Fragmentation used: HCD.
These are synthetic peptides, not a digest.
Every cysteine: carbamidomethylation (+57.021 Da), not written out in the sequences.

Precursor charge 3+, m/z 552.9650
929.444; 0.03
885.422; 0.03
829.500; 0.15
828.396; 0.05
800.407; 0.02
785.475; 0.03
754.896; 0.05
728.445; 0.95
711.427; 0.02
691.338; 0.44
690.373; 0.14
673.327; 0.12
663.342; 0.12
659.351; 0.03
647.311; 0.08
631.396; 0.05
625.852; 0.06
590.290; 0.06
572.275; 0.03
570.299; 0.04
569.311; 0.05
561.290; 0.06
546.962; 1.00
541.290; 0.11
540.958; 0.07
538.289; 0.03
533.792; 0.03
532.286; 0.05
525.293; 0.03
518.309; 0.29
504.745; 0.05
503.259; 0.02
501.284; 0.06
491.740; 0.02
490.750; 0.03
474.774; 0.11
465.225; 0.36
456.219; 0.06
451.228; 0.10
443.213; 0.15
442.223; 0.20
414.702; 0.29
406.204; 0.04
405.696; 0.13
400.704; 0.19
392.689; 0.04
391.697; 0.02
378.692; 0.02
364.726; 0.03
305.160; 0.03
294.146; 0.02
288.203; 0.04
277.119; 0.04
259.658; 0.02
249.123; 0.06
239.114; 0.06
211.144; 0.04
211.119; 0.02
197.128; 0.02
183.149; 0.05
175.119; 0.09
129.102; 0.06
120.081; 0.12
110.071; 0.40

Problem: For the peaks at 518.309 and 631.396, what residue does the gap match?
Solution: Gap of 113.087 observed, consistent with residue mass 113.084 for leucine or isoleucine (L/I).

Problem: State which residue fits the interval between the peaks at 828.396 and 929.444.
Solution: A difference of 101.048 is observed; it matches threonine (T), residue mass 101.048.

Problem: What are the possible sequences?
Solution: RASTSSTHTPLPVFR [99%]

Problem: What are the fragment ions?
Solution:
m/z 175.119: y1
m/z 518.309: y4
m/z 259.658: y4 2+
m/z 631.396: y5
m/z 728.445: y6
m/z 364.726: y6 2+
m/z 829.500: y7
m/z 503.259: b5
m/z 590.290: b6
m/z 691.338: b7
m/z 828.396: b8
m/z 414.702: b8 2+
m/z 929.444: b9
m/z 465.225: b9 2+
m/z 570.299: b11 2+
m/z 305.160: y2-NH3
m/z 501.284: y4-NH3
m/z 474.774: y8-H2O 2+
m/z 569.311: y10-NH3 2+
m/z 663.342: y12-NH3 2+
m/z 211.119: b2-NH3
m/z 572.275: b6-H2O
m/z 673.327: b7-H2O
m/z 405.696: b8-H2O 2+
m/z 456.219: b9-H2O 2+
m/z 504.745: b10-H2O 2+
m/z 561.290: b11-H2O 2+
m/z 659.351: b13-H2O 2+
m/z 800.407: a8
m/z 546.962: p-H2O 3+
m/z 183.149: PL-CO internal
m/z 197.128: PV internal
m/z 211.144: PL internal
m/z 239.114: TH internal
m/z 110.071: imm. H
m/z 120.081: imm. F